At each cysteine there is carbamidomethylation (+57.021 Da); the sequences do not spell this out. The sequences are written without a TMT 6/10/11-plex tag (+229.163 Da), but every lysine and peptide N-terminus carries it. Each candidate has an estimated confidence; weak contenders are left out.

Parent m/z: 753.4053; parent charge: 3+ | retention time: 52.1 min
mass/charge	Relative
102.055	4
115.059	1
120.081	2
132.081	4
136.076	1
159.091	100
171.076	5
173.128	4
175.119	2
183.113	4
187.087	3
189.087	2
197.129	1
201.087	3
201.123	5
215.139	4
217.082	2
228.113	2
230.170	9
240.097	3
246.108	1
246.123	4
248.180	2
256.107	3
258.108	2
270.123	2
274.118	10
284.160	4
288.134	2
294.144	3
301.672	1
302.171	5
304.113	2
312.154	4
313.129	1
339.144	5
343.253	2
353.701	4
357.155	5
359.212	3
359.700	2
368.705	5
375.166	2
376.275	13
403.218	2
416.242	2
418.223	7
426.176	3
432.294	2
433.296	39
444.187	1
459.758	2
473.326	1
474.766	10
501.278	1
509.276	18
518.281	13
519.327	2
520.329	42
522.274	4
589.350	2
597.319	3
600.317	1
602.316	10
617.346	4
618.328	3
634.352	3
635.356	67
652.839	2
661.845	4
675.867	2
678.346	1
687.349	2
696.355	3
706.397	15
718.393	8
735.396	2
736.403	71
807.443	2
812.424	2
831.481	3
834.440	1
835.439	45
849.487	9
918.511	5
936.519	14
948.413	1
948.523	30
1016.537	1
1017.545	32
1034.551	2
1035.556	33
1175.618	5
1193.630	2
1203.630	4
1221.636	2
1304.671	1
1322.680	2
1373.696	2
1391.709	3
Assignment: EYLAEISWTSLTN[+0.9840]SGK
P(correct): 99%
Modified residues: deamidation on N13; Bonds covered: 14 of 15; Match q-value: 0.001; Source protein: DUF4198 domain-containing protein (DQK91_18590, A0A6P1ZCS2); Residues: 81-96; Precursor neutral mass: 2257.194 Da; Order not fixed by the main ion series: T12-N13
Peaks accounted for:
376.275 y1
433.296 y2
520.329 y3
736.403 y5
368.705 y5^2
849.487 y6
936.519 y7
812.424 y13^2
359.212 b1
522.274 b2
635.356 b3
706.397 b4
835.439 b5
948.523 b6
1035.556 b7
1221.636 b8
1322.680 b9
618.328 y4-NH3
718.393 y5-H2O
359.700 y5-H2O^2
831.481 y6-H2O
416.242 y6-H2O^2
918.511 y7-H2O
459.758 y7-H2O^2
617.346 b3-H2O
1017.545 b7-H2O
1203.630 b8-H2O
1304.671 b9-H2O
1391.709 b10-H2O
807.443 a5
171.076 internal TS-H2O
173.128 internal IS-CO
183.113 internal IS-H2O
189.087 internal TS
197.129 internal LT-H2O
201.087 internal AE
201.123 internal IS
215.139 internal LT
217.082 internal TN[+0.9840]
246.123 internal SW-CO
256.107 internal SW-H2O
270.123 internal WT-H2O
274.118 internal SW
284.160 internal TSL-H2O
288.134 internal WT
302.171 internal TSL
304.113 internal TN[+0.9840]S
357.155 internal SWT-H2O
375.166 internal SWT
403.218 internal TSLT
102.055 Imm-E
136.076 Imm-Y
159.091 Imm-W
230.170 whole tag

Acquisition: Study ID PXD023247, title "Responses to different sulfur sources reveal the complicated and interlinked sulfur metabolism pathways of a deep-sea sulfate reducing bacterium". Species sampled: Oceanidesulfovibrio marinus. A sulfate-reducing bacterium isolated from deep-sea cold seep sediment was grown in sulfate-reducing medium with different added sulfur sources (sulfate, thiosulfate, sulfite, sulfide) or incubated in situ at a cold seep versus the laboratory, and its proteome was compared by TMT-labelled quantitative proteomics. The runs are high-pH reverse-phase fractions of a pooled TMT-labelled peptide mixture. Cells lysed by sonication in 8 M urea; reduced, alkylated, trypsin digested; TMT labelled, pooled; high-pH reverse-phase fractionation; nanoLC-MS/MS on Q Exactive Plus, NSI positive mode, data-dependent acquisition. Sample details: run type: fraction series; strain: CS1; material: cells. Proteins were cut into peptides with trypsin. Precursors were fragmented using HCD; instrument: Q Exactive Plus.